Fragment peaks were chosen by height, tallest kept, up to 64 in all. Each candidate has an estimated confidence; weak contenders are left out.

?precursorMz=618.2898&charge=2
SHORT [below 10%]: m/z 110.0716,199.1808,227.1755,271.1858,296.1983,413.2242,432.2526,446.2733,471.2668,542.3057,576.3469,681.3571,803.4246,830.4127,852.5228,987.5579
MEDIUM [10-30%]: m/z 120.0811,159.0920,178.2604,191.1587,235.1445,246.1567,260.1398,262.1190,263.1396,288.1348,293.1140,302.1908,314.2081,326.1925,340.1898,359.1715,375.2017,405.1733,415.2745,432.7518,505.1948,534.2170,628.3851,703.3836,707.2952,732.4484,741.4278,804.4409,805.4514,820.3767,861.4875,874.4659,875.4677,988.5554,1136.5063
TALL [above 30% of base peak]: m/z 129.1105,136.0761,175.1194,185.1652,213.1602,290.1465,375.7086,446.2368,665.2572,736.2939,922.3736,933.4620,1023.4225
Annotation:
159.0920,imm(W)
175.1194,y1
185.1652,a2
213.1602,b2
260.1398,int TW-CO
288.1348,int TW
290.1465,y2
296.1983,b3-H2O
314.2081,b3
359.1715,int TWA
405.1733,y3
534.2170,y4
665.2572,y5
736.2939,y6
922.3736,y7
1023.4225,y8
1136.5063,y9
Peptide candidates: {"VLTWAMEN(deam)DR": 0.99}
Calculated monoisotopic mass: 1234.5652 Da
Order not fixed by the main ion series: none

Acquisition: Sample source (organism): Rhizobium etli CFN 42. The sample: strain: CFN42; material: free-living cells; setting: free-living culture; time: 6 h growth; medium: minimal medium with ammonium chloride and succinate. Digestion: trypsin. Fragment spectra were generated by HCD and measured on LTQ.